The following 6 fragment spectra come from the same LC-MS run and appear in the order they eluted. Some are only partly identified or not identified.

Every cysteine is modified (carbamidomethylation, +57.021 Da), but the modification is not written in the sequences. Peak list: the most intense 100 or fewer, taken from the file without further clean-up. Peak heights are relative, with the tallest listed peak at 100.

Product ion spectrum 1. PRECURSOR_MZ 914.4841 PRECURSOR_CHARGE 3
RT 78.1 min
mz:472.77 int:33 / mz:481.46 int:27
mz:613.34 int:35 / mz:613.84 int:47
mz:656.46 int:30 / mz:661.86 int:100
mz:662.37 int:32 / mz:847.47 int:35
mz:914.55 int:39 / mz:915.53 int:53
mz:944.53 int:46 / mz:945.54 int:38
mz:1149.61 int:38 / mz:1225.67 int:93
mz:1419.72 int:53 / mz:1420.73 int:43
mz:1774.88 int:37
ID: VEEQARPPVAAPSSPPPSPPPAPAAAPR
Estimated probability: 60%
Next best: other (prob. 40%)
Interpreted peaks:
472.77,y10^2+
613.34,y13^2+
613.84,y13^2+ isotope
661.86,y14^2+
662.37,y14^2+ isotope
847.47,y9
944.53,y10
945.54,y10 isotope
1225.67,y13
1419.72,b14
1420.73,b14 isotope

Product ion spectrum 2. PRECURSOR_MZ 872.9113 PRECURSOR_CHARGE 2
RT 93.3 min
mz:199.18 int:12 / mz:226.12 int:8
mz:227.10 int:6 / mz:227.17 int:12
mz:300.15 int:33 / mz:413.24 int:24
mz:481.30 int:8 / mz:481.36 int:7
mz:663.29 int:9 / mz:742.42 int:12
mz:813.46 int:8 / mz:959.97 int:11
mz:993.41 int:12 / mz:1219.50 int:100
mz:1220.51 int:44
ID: LLADLPEGSADQCAER
Estimated probability: 90%
Elemental formula: C71H117N21O28S; Theoretical neutral mass: 1743.8098 Da; Precursor error: -1.0 ppm; Protein: hydroxymethylpyrimidine kinase (thiD, Q9HX41)
Interpreted peaks:
199.18,a2
227.10,PE internal
227.17,b2
300.15,LAD internal
413.24,b4
663.29,y5
993.41,y9
1219.50,y11

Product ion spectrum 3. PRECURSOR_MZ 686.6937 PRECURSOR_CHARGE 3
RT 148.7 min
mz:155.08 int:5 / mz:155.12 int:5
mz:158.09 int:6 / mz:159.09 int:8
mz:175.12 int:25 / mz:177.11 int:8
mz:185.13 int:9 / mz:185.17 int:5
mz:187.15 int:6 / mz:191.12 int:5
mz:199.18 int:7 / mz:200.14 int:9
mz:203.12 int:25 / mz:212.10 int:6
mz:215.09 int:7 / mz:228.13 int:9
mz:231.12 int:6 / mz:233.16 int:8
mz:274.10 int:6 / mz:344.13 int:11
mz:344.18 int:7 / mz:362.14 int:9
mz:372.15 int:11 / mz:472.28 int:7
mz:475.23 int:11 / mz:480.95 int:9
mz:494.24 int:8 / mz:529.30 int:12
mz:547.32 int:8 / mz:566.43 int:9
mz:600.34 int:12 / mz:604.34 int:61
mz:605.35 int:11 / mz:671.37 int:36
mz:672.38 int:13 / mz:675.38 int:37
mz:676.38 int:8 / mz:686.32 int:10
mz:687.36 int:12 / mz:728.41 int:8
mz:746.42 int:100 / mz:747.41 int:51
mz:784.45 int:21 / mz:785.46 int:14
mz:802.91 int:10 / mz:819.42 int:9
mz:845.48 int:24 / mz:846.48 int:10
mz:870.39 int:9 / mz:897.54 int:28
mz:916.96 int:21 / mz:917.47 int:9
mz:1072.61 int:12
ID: VMTSGPENAVNLVAAGSTLAR
Estimated probability: 90%
Elemental formula: C86H148N26O30S; Theoretical neutral mass: 2057.0575 Da; Precursor error: +0.8 ppm; Protein: Probable enoyl-CoA hydratase/isomerase (PA1748, Q9I2Y9)
Interpreted peaks:
155.08,GP internal
158.09,y1-NH3
175.12,y1
185.13,LA internal
200.14,NL-CO internal
203.12,a2
228.13,NL internal
231.12,b2
547.32,y5
604.34,y6
605.35,y6 isotope
675.38,y7
676.38,y7 isotope
728.41,y8-H2O
746.42,y8
747.41,y8 isotope
845.48,y9
1072.61,y11

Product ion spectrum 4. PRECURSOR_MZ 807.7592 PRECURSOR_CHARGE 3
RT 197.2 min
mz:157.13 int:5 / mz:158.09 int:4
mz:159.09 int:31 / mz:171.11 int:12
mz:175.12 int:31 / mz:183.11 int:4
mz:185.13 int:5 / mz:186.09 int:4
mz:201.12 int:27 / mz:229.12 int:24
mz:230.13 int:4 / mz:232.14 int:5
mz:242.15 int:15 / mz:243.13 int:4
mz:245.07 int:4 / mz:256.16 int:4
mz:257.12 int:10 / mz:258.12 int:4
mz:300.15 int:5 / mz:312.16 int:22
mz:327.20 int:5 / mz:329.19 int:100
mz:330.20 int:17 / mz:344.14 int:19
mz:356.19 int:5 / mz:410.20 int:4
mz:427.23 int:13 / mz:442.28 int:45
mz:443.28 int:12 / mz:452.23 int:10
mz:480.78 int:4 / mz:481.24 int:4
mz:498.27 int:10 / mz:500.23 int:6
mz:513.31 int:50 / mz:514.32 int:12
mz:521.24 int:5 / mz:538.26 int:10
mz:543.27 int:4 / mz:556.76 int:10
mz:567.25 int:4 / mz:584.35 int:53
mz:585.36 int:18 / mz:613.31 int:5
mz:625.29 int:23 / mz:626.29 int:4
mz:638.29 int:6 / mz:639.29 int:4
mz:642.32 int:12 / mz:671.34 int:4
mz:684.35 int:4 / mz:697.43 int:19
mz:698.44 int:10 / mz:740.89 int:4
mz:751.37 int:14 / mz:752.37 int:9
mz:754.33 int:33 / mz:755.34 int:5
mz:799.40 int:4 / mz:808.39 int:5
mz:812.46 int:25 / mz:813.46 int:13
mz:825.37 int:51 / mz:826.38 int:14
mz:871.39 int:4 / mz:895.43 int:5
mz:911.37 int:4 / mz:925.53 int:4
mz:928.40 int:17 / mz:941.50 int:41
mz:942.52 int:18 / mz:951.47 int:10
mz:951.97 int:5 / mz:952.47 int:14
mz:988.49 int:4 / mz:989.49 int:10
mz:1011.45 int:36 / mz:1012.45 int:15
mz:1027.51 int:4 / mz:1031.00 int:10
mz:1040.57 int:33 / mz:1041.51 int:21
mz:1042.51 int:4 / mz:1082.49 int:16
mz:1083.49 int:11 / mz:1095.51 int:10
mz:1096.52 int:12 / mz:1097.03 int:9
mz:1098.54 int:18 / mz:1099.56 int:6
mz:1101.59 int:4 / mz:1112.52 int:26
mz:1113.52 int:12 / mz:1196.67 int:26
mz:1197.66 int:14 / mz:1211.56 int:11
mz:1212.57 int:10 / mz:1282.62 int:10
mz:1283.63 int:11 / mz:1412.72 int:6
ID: AVANAAEEDGLALGVVEDLAALPGR
Estimated probability: 99%
Elemental formula: C104H173N29O37; Theoretical neutral mass: 2420.2547 Da; Precursor error: +0.4 ppm; Protein: P-type Zn(2+) transporter (PA3690, Q9HXV0)
Interpreted peaks:
157.13,LA-CO internal
158.09,y1-NH3
171.11,b2
175.12,y1
185.13,LA internal
186.09,AN internal
201.12,VE-CO internal
229.12,VE internal
232.14,y2
242.15,b3
245.07,ED internal
256.16,GVV internal
257.12,ANA internal
300.15,DLA internal
312.16,y3-NH3
329.19,y3
330.20,y3 isotope
344.14,VED internal
356.19,b4
410.20,b5-NH3
427.23,b5
442.28,y4
443.28,y4 isotope
481.24,b6-NH3
498.27,b6
513.31,y5
514.32,y5 isotope
584.35,y6
585.36,y6 isotope
697.43,y7
698.44,y7 isotope
812.46,y8
813.46,y8 isotope
911.37,b10-NH3
928.40,b10
941.50,y9
1040.57,y10
1112.52,b12
1113.52,b12 isotope
1282.62,b14
1283.63,b14 isotope

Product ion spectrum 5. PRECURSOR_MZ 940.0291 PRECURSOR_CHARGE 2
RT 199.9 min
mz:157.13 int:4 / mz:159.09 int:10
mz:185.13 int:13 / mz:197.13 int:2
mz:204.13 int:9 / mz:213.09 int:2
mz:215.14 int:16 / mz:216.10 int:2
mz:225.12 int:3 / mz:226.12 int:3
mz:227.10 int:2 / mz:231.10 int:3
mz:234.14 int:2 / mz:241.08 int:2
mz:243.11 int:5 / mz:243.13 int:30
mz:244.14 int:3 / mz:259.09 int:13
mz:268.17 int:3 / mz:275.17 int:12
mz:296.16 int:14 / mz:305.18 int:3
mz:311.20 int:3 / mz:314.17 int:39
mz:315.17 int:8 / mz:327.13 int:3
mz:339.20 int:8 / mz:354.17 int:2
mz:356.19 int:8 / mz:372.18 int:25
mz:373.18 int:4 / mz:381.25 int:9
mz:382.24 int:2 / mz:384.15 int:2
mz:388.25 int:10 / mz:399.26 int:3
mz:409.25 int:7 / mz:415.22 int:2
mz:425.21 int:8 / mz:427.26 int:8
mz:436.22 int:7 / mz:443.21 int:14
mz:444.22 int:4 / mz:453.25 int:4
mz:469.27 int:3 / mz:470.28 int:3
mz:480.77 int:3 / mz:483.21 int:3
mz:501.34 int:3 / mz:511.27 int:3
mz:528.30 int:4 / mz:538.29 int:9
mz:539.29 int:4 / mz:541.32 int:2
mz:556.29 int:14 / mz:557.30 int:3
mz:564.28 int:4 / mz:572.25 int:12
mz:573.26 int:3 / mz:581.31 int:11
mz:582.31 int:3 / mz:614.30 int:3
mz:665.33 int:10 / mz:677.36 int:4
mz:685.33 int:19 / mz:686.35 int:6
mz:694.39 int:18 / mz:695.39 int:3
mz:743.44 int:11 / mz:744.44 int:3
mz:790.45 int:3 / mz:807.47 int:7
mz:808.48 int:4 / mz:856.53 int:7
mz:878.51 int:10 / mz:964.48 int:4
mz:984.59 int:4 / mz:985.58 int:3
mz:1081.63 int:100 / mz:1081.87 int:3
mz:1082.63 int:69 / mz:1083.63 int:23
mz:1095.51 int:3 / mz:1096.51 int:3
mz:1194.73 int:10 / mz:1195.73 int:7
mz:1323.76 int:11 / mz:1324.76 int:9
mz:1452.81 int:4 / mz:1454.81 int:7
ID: EIALEELPGAINQILAGK
Estimated probability: 99%
Elemental formula: C84H143N21O27; Theoretical neutral mass: 1878.0462 Da; Precursor error: -1.4 ppm; Protein: Probable oxidoreductase (PA1833, Q9I2R2)
Interpreted peaks:
157.13,IA-CO internal
185.13,IA internal
204.13,y2
215.14,a2
225.12,b2-H2O
226.12,PGA internal
231.10,EE-CO internal
241.08,EE-H2O internal
243.11,NQ internal
243.13,b2
244.14,b2 isotope
259.09,EE internal
268.17,LPG internal
275.17,y3
296.16,b3-H2O
314.17,b3
315.17,b3 isotope
339.20,LPGA internal
354.17,LEE-H2O internal
356.19,INQ internal
372.18,LEE internal
373.18,LEE internal isotope
388.25,y4
399.26,a4
409.25,b4-H2O
427.26,b4
443.21,ALEE internal
444.22,ALEE internal isotope
453.25,PGAIN internal
469.27,INQI internal
501.34,y5
528.30,a5
538.29,b5-H2O
539.29,b5-H2O isotope
541.32,y11^2+
556.29,b5
557.30,b5 isotope
685.33,b6
743.44,y7
744.44,y7 isotope
856.53,y8
984.59,y10
1081.63,y11
1082.63,y11 isotope
1083.63,y11 2nd isotope
1194.73,y12
1195.73,y12 isotope
1323.76,y13
1324.76,y13 isotope
1452.81,y14

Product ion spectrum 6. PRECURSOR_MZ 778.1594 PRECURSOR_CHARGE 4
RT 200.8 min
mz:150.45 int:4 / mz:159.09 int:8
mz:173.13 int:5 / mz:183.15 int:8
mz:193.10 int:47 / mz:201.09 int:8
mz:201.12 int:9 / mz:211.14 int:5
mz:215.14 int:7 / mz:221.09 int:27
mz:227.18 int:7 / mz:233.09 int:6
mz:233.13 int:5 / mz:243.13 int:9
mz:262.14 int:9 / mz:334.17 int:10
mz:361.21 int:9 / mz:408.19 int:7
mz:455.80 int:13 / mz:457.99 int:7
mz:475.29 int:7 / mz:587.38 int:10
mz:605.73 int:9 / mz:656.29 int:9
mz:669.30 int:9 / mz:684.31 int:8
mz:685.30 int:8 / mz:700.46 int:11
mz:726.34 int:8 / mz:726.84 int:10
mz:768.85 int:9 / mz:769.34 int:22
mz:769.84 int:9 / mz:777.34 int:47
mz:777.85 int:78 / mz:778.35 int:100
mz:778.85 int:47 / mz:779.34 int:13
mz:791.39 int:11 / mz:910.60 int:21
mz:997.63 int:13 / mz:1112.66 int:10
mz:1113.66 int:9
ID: GYLSPYFVNKPDTMAAELDSPLLLLVDK
Estimated probability: 90%
Elemental formula: C144H225N31O43S; Theoretical neutral mass: 3108.6093 Da; Precursor error: -0.3 ppm; Protein: Chaperonin GroEL (groEL, P30718)
Interpreted peaks:
173.13,LS-CO internal
183.15,PL-CO internal
193.10,a2
201.09,AE internal
201.12,LS internal
211.14,PL internal
215.14,EL-CO internal
221.09,b2
227.18,LL internal
233.09,TM internal
243.13,EL internal
262.14,y2
334.17,b3
361.21,y3
408.19,PYF internal
455.80,y8^2+
587.38,y5
700.46,y6
910.60,y8
997.63,y9
1112.66,y10
1113.66,y10 isotope

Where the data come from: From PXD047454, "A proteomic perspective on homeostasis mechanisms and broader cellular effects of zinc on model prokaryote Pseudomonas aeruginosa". Organism: Pseudomonas aeruginosa PAO1. Experimental condition: material: cells; medium: M9 minimal medium; time: 16 h (mid-log phase). The protease used was trypsin. The measurements were made on Q Exactive.